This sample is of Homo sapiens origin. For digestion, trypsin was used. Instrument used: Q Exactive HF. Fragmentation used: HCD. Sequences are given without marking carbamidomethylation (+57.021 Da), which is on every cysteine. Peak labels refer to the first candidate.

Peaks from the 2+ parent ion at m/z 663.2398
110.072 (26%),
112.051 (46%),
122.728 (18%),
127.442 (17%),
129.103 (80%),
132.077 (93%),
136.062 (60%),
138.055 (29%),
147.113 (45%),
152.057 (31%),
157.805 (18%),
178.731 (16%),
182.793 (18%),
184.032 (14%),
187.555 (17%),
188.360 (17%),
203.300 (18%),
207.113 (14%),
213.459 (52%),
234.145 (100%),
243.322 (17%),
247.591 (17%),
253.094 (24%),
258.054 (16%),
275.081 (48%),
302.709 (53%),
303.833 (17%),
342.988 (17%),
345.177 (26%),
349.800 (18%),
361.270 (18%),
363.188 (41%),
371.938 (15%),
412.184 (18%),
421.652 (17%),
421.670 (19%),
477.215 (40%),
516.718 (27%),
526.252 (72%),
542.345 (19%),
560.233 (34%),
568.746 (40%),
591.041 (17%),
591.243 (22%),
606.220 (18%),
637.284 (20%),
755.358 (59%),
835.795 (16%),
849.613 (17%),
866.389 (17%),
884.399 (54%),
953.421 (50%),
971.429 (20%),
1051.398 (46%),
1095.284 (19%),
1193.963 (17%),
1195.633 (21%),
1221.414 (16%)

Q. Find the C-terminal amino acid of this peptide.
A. Lysine, symbol K.

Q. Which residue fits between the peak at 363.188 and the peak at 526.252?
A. For a gap of 163.064, the match is tyrosine (Y), with residue mass 163.063.

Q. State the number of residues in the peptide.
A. 10 residues long.

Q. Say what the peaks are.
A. y1 (147.113), y2 (234.145), y3 (363.188), y4 (526.252), y6 (755.358), y7 (884.399), y8 (1051.398), y9 2+ (606.220), b2 (275.081), y1-H2O (129.103), y3-H2O (345.177), y5-NH3 (637.284), y7-H2O (866.389), y8-H3PO4 (953.421), y8-H3PO4 2+ (477.215), b2-NH3 (258.054)

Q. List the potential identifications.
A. NCS[+79.9663]ETQYESK
Confidence in the match: confident, 99%

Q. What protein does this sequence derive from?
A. 14-3-3 protein gamma (YWHAG, P61981), residues 111 to 120.

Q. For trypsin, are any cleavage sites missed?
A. No, none.